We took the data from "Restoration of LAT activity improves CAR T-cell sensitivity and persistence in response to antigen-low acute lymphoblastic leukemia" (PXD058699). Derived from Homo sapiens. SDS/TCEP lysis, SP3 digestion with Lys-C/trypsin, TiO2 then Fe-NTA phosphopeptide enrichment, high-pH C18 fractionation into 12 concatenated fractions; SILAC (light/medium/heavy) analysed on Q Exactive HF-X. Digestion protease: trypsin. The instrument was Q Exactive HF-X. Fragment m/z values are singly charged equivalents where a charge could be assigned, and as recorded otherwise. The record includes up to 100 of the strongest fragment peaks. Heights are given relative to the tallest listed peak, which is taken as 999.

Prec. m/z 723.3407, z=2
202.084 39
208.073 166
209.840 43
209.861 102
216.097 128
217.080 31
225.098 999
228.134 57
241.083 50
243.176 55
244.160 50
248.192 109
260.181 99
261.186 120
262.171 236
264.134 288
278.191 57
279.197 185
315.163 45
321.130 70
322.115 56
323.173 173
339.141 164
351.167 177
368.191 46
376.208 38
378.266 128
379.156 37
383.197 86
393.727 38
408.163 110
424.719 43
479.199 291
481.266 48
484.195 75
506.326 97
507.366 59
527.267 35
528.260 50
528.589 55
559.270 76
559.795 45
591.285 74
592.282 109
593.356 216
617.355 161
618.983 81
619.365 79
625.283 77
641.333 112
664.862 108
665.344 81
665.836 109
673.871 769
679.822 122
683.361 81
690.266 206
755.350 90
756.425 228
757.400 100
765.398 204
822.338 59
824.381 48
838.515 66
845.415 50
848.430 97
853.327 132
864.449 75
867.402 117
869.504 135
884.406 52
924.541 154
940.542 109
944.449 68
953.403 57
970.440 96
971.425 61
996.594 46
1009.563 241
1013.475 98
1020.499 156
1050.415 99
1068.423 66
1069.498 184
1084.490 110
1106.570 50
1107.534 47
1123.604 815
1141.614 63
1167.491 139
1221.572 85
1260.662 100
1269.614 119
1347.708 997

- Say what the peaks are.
  b2 at 225.098, y10-H3PO4 at 1123.604, b5-H3PO4 at 479.199, y9-H3PO4 at 1009.563, y2-NH3 at 262.171, y6 at 756.425, y5 at 593.356, b6 at 690.266, y2 at 279.197, b10-H3PO4 at 1069.498, b3 at 339.141, b10 at 1167.491, y7 at 869.504, b7 at 853.327, internal SQ at 216.097, y3 at 378.266, y11 2+ at 679.822, y2-H2O at 261.186, b4-H3PO4 at 408.163, y8 at 940.542, b6-H3PO4 at 592.282, y11-H3PO4 at 1260.662, b9-H2O at 1050.415, y4 at 506.326, b9-H3PO4 at 970.440, b7-H3PO4 at 755.350, y10 at 1221.572, b3-H2O at 321.130, b9 at 1068.423, internal QV at 228.134, b3-NH3 at 322.115, y9 at 1107.534

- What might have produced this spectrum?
  * SHNS(ph)ALYSQVQK(+4) | 0.99

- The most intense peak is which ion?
  At m/z 225.098 the ion is b2, which denotes the first 2 residues (SH), charge 1+.

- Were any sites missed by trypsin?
  Missed sites: 0.

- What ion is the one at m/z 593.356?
  m/z 593.356 is identified as y5, representing the last 5 residues (SQVQK), charge 1+.

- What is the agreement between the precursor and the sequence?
  The m/z calculates to 723.3398, so the error is +1.3 ppm.